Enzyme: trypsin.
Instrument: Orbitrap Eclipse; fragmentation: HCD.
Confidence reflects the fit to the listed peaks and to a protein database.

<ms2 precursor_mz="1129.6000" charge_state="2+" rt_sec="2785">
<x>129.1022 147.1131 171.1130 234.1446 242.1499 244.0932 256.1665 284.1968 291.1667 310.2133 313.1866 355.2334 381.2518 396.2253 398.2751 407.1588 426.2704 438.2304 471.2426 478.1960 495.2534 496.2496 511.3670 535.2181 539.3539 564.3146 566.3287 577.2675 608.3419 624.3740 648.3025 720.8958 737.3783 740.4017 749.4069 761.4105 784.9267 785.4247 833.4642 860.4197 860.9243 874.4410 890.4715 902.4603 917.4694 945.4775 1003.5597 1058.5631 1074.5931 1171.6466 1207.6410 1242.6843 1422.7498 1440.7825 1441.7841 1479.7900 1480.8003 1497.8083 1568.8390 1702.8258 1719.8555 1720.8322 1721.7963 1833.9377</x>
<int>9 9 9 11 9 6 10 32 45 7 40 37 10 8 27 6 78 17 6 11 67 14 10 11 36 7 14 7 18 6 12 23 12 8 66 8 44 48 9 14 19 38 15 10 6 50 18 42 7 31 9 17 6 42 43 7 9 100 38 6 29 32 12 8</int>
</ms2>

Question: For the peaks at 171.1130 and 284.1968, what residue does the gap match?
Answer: The interval measures 113.0838 and matches leucine or isoleucine (L/I), residue mass 113.0841.

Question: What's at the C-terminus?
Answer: K (lysine).

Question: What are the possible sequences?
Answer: GLIAAIC(triox)AGPTALLAHEIGFGSK
Probability correct: 90%

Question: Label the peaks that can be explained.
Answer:
129.1022 → y(1)-H2O
147.1131 → y(1)
171.1130 → b(2)
234.1446 → y(2)
256.1665 → int IAA
284.1968 → b(3)
291.1667 → y(3)
355.2334 → b(4)
398.2751 → a(5)
407.1588 → int AAIC(triox)
426.2704 → b(5)
438.2304 → y(4)
495.2534 → y(5)
539.3539 → b(6)
608.3419 → y(6)
720.8958 → y(14)++
737.3783 → y(7)
740.4017 → y(15)-H2O++
749.4069 → y(15)++
761.4105 → b(16)++
784.9267 → y(16)++
785.4247 → y(16)++ 13C
860.4197 → y(17)++
860.9243 → y(17)++ 13C
874.4410 → y(8)
945.4775 → y(9)
1058.5631 → y(10)
1171.6466 → y(11)
1242.6843 → y(12)
1440.7825 → y(14)
1441.7841 → y(14) 13C
1479.7900 → y(15)-H2O
1480.8003 → y(15)-H2O 13C
1497.8083 → y(15)
1568.8390 → y(16)
1702.8258 → y(17)-NH3